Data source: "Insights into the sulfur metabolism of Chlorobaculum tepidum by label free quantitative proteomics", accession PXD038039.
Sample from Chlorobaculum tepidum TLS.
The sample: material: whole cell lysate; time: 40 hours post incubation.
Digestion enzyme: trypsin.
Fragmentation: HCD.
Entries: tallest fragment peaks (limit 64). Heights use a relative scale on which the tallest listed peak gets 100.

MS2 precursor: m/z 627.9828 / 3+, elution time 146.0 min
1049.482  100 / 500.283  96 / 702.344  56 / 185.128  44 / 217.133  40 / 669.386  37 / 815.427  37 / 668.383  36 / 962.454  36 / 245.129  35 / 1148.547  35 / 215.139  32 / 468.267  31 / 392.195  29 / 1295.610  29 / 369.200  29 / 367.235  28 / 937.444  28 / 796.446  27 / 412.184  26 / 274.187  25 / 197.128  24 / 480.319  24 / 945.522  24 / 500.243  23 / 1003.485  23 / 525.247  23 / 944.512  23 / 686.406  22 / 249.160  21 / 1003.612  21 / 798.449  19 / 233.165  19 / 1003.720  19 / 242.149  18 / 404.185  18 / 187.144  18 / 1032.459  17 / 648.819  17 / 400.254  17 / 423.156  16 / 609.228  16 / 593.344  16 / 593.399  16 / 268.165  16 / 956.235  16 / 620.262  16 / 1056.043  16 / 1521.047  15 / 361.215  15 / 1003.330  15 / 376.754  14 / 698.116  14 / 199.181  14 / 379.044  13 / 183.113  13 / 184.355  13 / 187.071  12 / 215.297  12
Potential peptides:
* IAGTPFFVSGYEIHMGR - 0.90
Modified residues: none
Theoretical neutral mass: 1880.9243 Da
Precursor mass error: +1.2 ppm
Intensity explained: 24%
Observed mass: 1880.927 Da
Residues the ladder does not order: I1-A2, T4-F6, G10-I13, H14-R17
Peaks accounted for: 500.243 = y4 | 962.454 = y8 | 1049.482 = y9 | 525.247 = y9++ | 1148.547 = y10 | 1295.610 = y11 | 185.128 = b2 | 242.149 = b3 | 1032.459 = y9-NH3 | 392.195 = int. PFF
Apparently also in the isolation window: IPVAVITNGSLLSDPEVR [z=3] - 274.187 = y2 | 480.319 = b5 | 500.283 = y4 | 593.399 = b6 | 702.344 = y6 | 815.427 = y7